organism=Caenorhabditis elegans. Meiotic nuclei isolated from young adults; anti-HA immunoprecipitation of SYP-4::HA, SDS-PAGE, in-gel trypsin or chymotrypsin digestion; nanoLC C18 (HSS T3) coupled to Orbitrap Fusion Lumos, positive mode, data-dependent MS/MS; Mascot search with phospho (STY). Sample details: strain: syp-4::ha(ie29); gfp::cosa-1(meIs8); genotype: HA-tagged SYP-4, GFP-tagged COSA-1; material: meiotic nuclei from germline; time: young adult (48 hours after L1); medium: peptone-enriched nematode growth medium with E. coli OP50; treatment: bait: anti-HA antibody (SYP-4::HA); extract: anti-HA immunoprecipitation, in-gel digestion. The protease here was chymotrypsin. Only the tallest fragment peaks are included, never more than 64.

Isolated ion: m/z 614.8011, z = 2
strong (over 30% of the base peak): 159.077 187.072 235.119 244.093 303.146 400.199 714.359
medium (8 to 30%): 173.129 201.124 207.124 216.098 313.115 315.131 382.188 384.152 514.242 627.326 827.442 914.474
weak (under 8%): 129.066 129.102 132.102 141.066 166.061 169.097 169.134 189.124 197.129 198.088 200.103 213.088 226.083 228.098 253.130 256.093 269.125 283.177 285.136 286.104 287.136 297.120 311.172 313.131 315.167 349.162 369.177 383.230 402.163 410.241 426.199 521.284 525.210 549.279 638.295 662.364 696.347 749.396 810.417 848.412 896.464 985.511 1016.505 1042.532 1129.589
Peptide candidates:
  DAGASISLNPHF, probability 99%
Theoretical neutral mass: 1227.5884 Da; Precursor error: -0.6 ppm; Share of listed intensity explained: 82%; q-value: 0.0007; Measured neutral mass: 1227.588 Da
Fragment annotation: [(400.199, "y3"), (244.093, "b3"), (714.359, "y6"), (303.146, "y2"), (187.072, "b2"), (235.119, "int PH"), (159.077, "a2"), (914.474, "y8"), (315.131, "b4"), (827.442, "y7"), (384.152, "b5-H2O"), (173.129, "int SI-CO"), (207.124, "int PH-CO"), (216.098, "a3"), (382.188, "y3-H2O"), (514.242, "y4"), (201.124, "int SI"), (627.326, "y5"), (402.163, "b5"), (1042.532, "y10"), (287.136, "a4"), (315.167, "int SLN"), (285.136, "y2-H2O"), (200.103, "int AGA"), (129.066, "int AG"), (985.511, "y9"), (226.083, "b3-H2O"), (349.162, "int NPH"), (297.120, "b4-H2O"), (896.464, "y8-H2O"), (696.347, "y6-H2O"), (810.417, "y7-NH3")]